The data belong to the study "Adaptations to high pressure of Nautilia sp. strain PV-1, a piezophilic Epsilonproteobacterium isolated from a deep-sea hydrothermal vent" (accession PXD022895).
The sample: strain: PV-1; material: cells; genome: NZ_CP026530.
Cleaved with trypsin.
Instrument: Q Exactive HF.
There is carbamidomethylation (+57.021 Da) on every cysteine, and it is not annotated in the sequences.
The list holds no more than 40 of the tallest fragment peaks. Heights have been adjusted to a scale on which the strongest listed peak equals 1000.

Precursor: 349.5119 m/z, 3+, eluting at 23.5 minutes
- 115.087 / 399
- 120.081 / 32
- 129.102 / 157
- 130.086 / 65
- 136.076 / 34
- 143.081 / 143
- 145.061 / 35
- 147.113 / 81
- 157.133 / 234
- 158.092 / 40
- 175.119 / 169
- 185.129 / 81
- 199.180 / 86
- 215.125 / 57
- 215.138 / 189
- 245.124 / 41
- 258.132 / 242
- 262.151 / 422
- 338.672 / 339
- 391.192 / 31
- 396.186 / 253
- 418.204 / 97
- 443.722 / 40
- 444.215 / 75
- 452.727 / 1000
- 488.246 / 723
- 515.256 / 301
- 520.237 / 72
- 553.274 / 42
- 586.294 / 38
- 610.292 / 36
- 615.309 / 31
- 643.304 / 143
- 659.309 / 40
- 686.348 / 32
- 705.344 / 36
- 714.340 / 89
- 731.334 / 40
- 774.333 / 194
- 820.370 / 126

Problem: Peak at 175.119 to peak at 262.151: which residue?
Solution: Difference 87.032, in line with serine (S) (residue mass 87.032).

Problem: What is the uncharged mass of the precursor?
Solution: 1045.514 Da, calculated as (m/z − 1.00728) × 3.

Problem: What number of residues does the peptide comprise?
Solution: It contains 9 residues.

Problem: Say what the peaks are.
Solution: 175.12 y1; 262.15 y2; 391.19 y3; 520.24 y4; 338.67 y5(2+); 396.19 y6(2+); 452.73 y7(2+); 488.25 y8(2+); 143.08 b2; 158.09 y1-NH3; 245.12 y2-NH3; 659.31 y5-NH3; 774.33 y6-NH3; 443.72 y7-H2O(2+); 444.22 y7-NH3(2+); 115.09 a2; 157.13 int. AL-CO; 185.13 int. AL

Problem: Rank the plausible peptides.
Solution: AALDREESR
Assignment confidence: 0.99
Competing matches: none

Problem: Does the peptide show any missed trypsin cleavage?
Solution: 1 altogether: after R5.

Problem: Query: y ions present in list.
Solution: y1, y2, y3, y4, y5, y6, y7 and y8.

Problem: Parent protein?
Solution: Succinate dehydrogenase flavoprotein subunit (NAMH_0814, B9L9B0, Nautilia profundicola), residues 484 to 492.

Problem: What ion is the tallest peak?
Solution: At m/z 452.727 the ion is y7(2+), which denotes the last 7 residues (LDREESR), charge 2+.